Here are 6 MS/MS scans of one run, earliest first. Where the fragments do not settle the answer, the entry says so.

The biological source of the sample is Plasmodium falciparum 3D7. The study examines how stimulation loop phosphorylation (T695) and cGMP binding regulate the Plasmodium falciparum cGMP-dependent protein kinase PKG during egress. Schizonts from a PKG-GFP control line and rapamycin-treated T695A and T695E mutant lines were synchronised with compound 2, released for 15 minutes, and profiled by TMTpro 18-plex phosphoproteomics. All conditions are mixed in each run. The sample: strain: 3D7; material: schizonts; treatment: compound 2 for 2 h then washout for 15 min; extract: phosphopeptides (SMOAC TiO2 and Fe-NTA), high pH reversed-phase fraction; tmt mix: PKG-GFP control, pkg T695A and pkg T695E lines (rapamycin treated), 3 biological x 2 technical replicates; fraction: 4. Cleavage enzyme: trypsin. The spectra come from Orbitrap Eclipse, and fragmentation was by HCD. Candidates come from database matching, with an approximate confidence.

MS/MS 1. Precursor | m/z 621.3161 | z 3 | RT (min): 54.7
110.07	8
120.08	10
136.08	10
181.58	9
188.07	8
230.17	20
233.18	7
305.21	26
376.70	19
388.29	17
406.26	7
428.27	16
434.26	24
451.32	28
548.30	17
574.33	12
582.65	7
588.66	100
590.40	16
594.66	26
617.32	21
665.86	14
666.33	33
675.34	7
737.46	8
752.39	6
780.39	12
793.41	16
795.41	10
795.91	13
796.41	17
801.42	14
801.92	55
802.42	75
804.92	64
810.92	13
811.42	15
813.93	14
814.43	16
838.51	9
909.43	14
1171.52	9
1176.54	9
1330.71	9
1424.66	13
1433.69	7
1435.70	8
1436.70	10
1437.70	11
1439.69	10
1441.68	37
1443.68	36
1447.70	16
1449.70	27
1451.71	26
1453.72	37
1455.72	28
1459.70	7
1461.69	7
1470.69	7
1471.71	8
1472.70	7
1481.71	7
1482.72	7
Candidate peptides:
* [TMTpro]-ENS[Phospho]YETFRK[TMTpro]: almost certain, 99%
Mass error: -0.2 ppm
Marked peaks: immonium F = 120.08, immonium Y = 136.08, intact tag = 305.21, a1 = 406.26, y4(2+) = 428.27, b1 = 434.26, y1 = 451.32, b2 = 548.30, y6(2+) = 574.33, precursor-H3PO4(3+) = 588.66, y2-NH3 = 590.40, b3-H3PO4 = 617.32, y8-H3PO4(2+) = 665.86, y3-NH3 = 737.46, b4-H3PO4 = 780.39, y4-NH3 = 838.51, b5-H3PO4 = 909.43, y8-H3PO4 = 1330.71

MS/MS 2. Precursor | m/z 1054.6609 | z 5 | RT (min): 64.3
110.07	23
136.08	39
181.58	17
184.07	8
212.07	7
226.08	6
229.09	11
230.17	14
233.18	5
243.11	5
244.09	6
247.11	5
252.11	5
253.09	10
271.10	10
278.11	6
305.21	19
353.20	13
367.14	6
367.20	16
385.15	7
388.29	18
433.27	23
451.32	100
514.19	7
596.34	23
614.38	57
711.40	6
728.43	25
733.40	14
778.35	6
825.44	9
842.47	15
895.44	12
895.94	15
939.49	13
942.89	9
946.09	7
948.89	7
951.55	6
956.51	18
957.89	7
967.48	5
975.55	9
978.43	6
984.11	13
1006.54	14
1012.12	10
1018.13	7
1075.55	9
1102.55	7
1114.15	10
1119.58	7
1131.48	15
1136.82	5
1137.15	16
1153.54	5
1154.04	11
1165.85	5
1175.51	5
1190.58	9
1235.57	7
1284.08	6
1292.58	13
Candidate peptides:
* [TMTpro]-QYHINDDTLRNDSNNSNYDHNNTC[Carbamidomethyl]ES[Phospho]INSSNEYNNNYK[TMTpro]: less likely, 25%
* [TMTpro]-QYHINDDTLRNDSNNSNYDHNNTC[Carbamidomethyl]ESINS[Phospho]SNEYNNNYK[TMTpro]: less likely, 25%
* [TMTpro]-QYHINDDTLRNDSNNSNYDHNNTC[Carbamidomethyl]ESINSS[Phospho]NEYNNNYK[TMTpro]: less likely, 25%
* [TMTpro]-QYHINDDTLRNDSNNSNYDHNNT[Phospho]C[Carbamidomethyl]ESINSSNEYNNNYK[TMTpro]: less likely, 15%
Localization is not certain.
Marked peaks under the best match: immonium H = 110.07, immonium Y = 136.08, internal NE-H2O = 226.08, internal NN = 229.09, internal NE = 244.09, internal HN = 252.11, internal DH = 253.09, internal NY = 278.11, intact tag = 305.21, internal DHN = 367.14, b3(2+) = 367.20, b1 = 433.27, y1 = 451.32, b2 = 596.34, y2 = 614.38, y3-NH3 = 711.40, y3 = 728.43, b3 = 733.40, y4-NH3 = 825.44, y4 = 842.47, b12(2+) = 895.44, b12(2+) isotope = 895.94, y5-NH3 = 939.49, y5 = 956.51, b6 = 1075.55, y6-NH3 = 1102.55, y6 = 1119.58, b17(2+) = 1153.54, b17(2+) isotope = 1154.04, b7 = 1190.58, b19-NH3(2+) = 1284.08, b19(2+) = 1292.58

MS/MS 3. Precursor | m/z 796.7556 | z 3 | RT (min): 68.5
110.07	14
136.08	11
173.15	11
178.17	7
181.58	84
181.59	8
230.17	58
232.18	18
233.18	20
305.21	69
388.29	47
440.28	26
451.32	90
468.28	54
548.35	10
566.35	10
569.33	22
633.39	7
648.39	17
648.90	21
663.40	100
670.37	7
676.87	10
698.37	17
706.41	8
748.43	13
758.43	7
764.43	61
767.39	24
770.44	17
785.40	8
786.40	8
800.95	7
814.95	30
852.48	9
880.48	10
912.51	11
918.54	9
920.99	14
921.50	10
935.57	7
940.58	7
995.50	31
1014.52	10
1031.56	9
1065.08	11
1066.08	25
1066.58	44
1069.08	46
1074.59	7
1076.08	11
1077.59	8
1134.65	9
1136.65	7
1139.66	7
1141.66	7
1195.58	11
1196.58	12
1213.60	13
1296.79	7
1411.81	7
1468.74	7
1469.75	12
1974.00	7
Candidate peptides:
* [TMTpro]-YTES[Phospho]IDAEK[TMTpro]PDK[TMTpro]: almost certain, 99%
Mass error: +0.3 ppm
Marked peaks: immonium Y = 136.08, intact tag = 305.21, a1 = 440.28, y1 = 451.32, b1 = 468.28, y4(2+) = 548.35, y2 = 566.35, b2 = 569.33, internal AEK[TMTpro] = 633.39, y6(2+) = 648.39, y6(2+) isotope = 648.90, y3 = 663.40, a3 = 670.37, b3 = 698.37, b4-H3PO4 = 767.39, b5-H3PO4 = 880.48, b6-H3PO4 = 995.50, b8-H3PO4 = 1195.58, b8-H3PO4 isotope = 1196.58

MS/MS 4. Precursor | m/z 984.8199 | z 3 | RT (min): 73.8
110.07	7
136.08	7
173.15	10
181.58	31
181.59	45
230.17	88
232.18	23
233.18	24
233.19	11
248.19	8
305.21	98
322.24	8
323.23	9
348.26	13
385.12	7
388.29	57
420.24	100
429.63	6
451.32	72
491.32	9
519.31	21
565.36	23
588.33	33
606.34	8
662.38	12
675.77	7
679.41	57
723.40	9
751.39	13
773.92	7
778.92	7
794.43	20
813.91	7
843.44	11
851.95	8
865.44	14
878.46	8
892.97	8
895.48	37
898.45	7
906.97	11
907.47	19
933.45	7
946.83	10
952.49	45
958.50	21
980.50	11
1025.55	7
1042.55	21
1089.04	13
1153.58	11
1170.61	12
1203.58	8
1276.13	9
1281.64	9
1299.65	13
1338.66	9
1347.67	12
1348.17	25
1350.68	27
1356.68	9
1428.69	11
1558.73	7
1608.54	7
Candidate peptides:
* [TMTpro]-DVS[Phospho]YNK[TMTpro]EEEQFTDNNK[TMTpro]: almost certain, 99%
Mass error: +0.2 ppm
Marked peaks: immonium Y = 136.08, intact tag = 305.21, b1 = 420.24, y1 = 451.32, a2 = 491.32, b2 = 519.31, y2 = 565.36, b3-H3PO4 = 588.33, y3-NH3 = 662.38, y3 = 679.41, b4-H3PO4 = 751.39, y4 = 794.43, b5-H3PO4 = 865.44, y5-NH3 = 878.46, y5 = 895.48, b10-H3PO4(2+) = 906.97, b10-H3PO4(2+) isotope = 907.47, b11-H3PO4(2+) = 980.50, y6 = 1042.55, y7-NH3 = 1153.58, y7 = 1170.61, y8-H2O = 1281.64, y8 = 1299.65, y9 = 1428.69

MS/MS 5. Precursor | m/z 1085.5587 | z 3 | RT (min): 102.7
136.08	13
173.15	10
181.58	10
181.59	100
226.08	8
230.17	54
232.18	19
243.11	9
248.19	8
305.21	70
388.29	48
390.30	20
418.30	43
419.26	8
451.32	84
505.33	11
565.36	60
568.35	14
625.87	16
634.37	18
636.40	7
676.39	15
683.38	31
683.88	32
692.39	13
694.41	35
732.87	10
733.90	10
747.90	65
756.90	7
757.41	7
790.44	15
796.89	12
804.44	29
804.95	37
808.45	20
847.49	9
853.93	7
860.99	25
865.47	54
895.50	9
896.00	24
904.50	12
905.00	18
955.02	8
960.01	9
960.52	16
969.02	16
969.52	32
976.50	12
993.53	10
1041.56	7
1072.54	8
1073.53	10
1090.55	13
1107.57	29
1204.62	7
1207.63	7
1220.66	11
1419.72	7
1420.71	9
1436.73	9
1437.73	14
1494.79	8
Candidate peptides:
* [TMTpro]-LSEK[TMTpro]S[Phospho]DDEILSEINQGNENK[TMTpro]: almost certain, 99%
Mass error: +0.2 ppm
Marked peaks: internal NQ = 243.11, intact tag = 305.21, a1 = 390.30, b1 = 418.30, y1 = 451.32, b2 = 505.33, y2 = 565.36, b5-H3PO4(2+) = 568.35, b6-H3PO4(2+) = 625.87, b3 = 634.37, y3-H2O = 676.39, b7-H3PO4(2+) = 683.38, b7-H3PO4(2+) isotope = 683.88, y3 = 694.41, b8-H3PO4(2+) = 747.90, y4-H2O = 790.44, b8(2+) = 796.89, b9-H3PO4(2+) = 804.44, b9-H3PO4(2+) isotope = 804.95, y4 = 808.45, b10-H3PO4(2+) = 860.99, y5 = 865.47, b11-H3PO4(2+) = 904.50, b11-H3PO4(2+) isotope = 905.00, b12-H3PO4(2+) = 969.02, b12-H3PO4(2+) isotope = 969.52, y6-NH3 = 976.50, y6 = 993.53, y7-NH3 = 1090.55, y7 = 1107.57, y8 = 1220.66, y10-NH3 = 1419.72, y10 = 1436.73, y10 isotope = 1437.73, b8-H3PO4 = 1494.79

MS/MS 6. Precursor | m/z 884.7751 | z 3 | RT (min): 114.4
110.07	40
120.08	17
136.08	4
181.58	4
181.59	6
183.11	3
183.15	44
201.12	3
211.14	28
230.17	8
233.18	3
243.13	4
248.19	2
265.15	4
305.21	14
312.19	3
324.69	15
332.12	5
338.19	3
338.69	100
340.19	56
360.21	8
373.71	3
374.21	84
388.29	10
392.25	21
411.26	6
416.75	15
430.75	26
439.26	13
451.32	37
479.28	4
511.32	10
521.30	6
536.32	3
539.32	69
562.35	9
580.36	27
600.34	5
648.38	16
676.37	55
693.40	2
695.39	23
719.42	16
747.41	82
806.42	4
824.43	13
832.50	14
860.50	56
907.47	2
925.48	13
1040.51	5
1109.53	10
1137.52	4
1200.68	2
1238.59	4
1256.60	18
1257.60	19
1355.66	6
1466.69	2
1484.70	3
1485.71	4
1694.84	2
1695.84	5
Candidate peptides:
* [TMTpro]-SFHAIPIEVFS[Phospho]DTEDEK[TMTpro]: almost certain, 99%
Mass error: +0.7 ppm
Marked peaks: immonium H = 110.07, immonium F = 120.08, internal IP-CO = 183.15, internal IP = 211.14, internal IE = 243.13, intact tag = 305.21, b3(2+) = 338.69, internal PIE = 340.19, b4(2+) = 374.21, b1 = 392.25, b5(2+) = 430.75, internal PIEV = 439.26, y1 = 451.32, b6(2+) = 479.28, a2 = 511.32, b2-H2O = 521.30, b2 = 539.32, y2-H2O = 562.35, y2 = 580.36, b8(2+) = 600.34, a3 = 648.38, b3 = 676.37, y3 = 695.39, a4 = 719.42, b4 = 747.41, y4-H2O = 806.42, y4 = 824.43, a5 = 832.50, b5 = 860.50, y5-H2O = 907.47, y5 = 925.48, y6 = 1040.51, y7-H3PO4 = 1109.53, y8-H3PO4 = 1256.60, y8-H3PO4 isotope = 1257.60, y9-H3PO4 = 1355.66, y10-H3PO4 = 1484.70, y10-H3PO4 isotope = 1485.71, y12-H3PO4 = 1694.84, y12-H3PO4 isotope = 1695.84